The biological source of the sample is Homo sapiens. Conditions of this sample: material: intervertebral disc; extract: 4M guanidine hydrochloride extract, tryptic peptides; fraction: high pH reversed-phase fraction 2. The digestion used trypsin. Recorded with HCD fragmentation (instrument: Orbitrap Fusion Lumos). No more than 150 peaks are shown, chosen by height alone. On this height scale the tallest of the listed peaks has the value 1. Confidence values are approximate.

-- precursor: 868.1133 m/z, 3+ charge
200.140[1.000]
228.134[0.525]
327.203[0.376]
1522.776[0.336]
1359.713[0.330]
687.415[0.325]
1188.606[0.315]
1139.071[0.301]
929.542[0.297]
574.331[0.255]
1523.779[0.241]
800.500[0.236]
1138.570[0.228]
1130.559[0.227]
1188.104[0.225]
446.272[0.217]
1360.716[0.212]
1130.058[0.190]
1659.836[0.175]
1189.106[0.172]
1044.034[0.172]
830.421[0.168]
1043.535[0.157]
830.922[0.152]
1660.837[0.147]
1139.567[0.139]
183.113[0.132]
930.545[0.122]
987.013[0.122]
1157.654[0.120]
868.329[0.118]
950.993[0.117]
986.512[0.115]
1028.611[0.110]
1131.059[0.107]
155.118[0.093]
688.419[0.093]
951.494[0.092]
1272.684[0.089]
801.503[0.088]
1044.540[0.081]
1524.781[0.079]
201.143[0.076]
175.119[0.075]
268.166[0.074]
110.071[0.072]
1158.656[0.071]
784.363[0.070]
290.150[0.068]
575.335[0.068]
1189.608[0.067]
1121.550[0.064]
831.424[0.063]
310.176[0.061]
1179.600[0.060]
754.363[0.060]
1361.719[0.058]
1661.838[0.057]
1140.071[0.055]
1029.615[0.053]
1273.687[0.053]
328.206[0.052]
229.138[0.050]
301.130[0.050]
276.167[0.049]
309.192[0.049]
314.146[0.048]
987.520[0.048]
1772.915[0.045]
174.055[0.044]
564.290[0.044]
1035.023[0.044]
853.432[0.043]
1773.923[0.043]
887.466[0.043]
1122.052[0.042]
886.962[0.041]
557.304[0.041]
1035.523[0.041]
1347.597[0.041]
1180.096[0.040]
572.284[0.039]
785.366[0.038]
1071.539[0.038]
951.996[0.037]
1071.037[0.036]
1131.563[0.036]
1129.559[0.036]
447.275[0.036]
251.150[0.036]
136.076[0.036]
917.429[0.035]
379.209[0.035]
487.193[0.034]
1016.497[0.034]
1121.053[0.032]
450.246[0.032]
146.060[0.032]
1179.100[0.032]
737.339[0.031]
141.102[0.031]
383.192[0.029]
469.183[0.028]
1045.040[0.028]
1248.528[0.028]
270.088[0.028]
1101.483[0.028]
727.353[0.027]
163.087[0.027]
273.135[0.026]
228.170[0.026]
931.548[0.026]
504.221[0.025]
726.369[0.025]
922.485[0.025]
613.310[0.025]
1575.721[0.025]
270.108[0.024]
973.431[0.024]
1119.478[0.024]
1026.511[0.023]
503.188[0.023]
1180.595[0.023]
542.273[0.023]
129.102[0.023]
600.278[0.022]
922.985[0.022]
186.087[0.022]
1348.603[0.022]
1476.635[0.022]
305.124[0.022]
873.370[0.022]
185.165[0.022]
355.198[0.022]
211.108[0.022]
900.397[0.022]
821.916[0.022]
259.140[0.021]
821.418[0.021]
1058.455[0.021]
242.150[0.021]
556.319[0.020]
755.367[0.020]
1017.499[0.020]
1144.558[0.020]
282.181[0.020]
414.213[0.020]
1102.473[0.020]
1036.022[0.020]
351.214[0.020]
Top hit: NLVW(kyn)NAGALHYSDEVEIIQGLTR
Chance of being right: 0.90
Modified residues: oxidation to kynurenine on W4
Precursor mass error: -0.2 ppm
From protein: Collagen alpha-1(VI) chain (COL6A1, P12109)
Position in protein: 83-105
Taxon: Homo sapiens
Measured neutral mass: 2601.318 Da
Residues the ladder does not order: N1-L2, G20-L21
Peak labels: 110.071 [imm. H]; 136.076 [imm. Y]; 175.119 [y1]; 186.087 [int NA]; 200.140 [a2]; 201.143 [a2 13C]; 211.108 [b2-NH3]; 228.134 [b2]; 229.138 [b2 13C]; 242.150 [int IQ]; 251.150 [int LH]; 259.140 [y2-NH3]; 273.135 [int HY-CO]; 276.167 [y2]; 290.150 [int VW(kyn)]; 301.130 [int HY]; 305.124 [int W(kyn)N]; 309.192 [b3-H2O]; 310.176 [b3-NH3]; 314.146 [int NAGA]; 327.203 [b3]; 328.206 [b3 13C]; 379.209 [int GALH]; 414.213 [int LHY]; 446.272 [y4]; 447.275 [y4 13C]; 503.188 [int HYSD]; 556.319 [y5-H2O]; 557.304 [y5-NH3]; 574.331 [y5]; 575.335 [y5 13C]; 613.310 [b5-H2O]; 687.415 [y6]; 688.419 [y6 13C]; 800.500 [y7]; 801.503 [y7 13C]; 821.418 [y14-H2O++]; 821.916 [y14-H2O++ 13C]; 830.421 [b8]; 831.424 [b8 13C]; 886.962 [y15++]; 887.466 [y15++ 13C]; 922.485 [y16++]; 922.985 [y16++ 13C]; 929.542 [y8]; 930.545 [y8 13C]; 931.548 [y8 13C2]; 950.993 [y17++]; 951.494 [y17++ 13C]; 951.996 [y17++ 13C2]; 986.512 [y18++]; 987.013 [y18++ 13C]; 987.520 [y18++ 13C2]; 1028.611 [y9]; 1029.615 [y9 13C]; 1035.023 [y19-NH3++]; 1035.523 [y19-NH3++ 13C]; 1036.022 [y19-NH3++ 13C2]; 1043.535 [y19++]; 1044.034 [y19++ 13C]; 1044.540 [y19++ 13C2]; 1045.040 [y19++ 13C3]; 1129.559 [y20-H2O++]; 1130.058 [y20-NH3++]; 1130.559 [y20-NH3++ 13C]; 1131.059 [y20-NH3++ 13C2]; 1131.563 [y20-NH3++ 13C3]; 1138.570 [y20++]; 1139.071 [y20++ 13C]; 1139.567 [y20++ 13C2]; 1140.071 [y20++ 13C3]; 1157.654 [y10]; 1158.656 [y10 13C]; 1179.100 [y21-H2O++]; 1179.600 [y21-NH3++]; 1180.096 [y21-NH3++ 13C]; 1180.595 [y21-NH3++ 13C2]; 1188.104 [y21++]; 1188.606 [y21++ 13C]; 1189.106 [y21++ 13C2]; 1189.608 [y21++ 13C3]; 1272.684 [y11]; 1273.687 [y11 13C]; 1359.713 [y12]; 1360.716 [y12 13C]; 1361.719 [y12 13C2]; 1522.776 [y13]; 1523.779 [y13 13C]; 1524.781 [y13 13C2]; 1659.836 [y14]; 1660.837 [y14 13C]; 1661.838 [y14 13C2]; 1772.915 [y15]; 1773.923 [y15 13C]